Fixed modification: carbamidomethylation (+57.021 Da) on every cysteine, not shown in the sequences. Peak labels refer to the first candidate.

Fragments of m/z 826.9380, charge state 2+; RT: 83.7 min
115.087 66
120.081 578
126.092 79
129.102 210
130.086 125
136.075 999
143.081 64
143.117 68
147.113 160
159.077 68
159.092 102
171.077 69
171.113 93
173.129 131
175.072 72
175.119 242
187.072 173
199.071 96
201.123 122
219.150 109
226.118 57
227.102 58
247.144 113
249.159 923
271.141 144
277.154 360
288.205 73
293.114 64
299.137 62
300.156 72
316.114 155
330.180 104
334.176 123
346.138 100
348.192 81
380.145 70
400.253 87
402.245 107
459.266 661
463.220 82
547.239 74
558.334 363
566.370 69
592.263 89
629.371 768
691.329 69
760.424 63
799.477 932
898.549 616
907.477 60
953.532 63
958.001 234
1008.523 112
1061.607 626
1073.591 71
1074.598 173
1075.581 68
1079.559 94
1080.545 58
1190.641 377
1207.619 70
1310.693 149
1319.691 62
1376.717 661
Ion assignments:
ion	m/z
y1 +R	175.119
y2 +L	288.205
y3 +N	402.245
y4 +G	459.266
y5 +V	558.334
y6 +A	629.371
y7 +K(ac)	799.477
y8 +V	898.549
y9 +Y	1061.607
y10 +E	1190.641
y11 +E	1319.691
y12 +G	1376.717
b2 +YL	277.154
b3 +G	334.176
b4 +E	463.220
b5 +E	592.263
a2	249.159
int GE-CO	159.077
int LG	171.113
int GE	187.072
int VGN	271.141
int EY	293.114
int LGE	300.156
int GEE	316.114
imm. K(ac)-NH3	126.092
imm. Y	136.075
imm. K(ac)	143.117
Proposed sequence: YLGEEYVK(ac)AVGNLR
Match probability: 0.90
Theoretical neutral mass: 1651.8570 Da
Mass error: +2.7 ppm
Intensity explained: 69%
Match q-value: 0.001
Protein match: Serotransferrin (TF, P02787)
Location: 669-682
Order not fixed by the main ion series: Y1-L2

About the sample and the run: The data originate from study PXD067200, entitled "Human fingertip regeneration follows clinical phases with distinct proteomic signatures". The analysed material came from Homo sapiens. Experimental condition: material: wound fluid; clinical group: fingertip amputation wound; treatment: silicone finger cap. Proteolytic enzyme: trypsin. Source instrument: Q Exactive HF.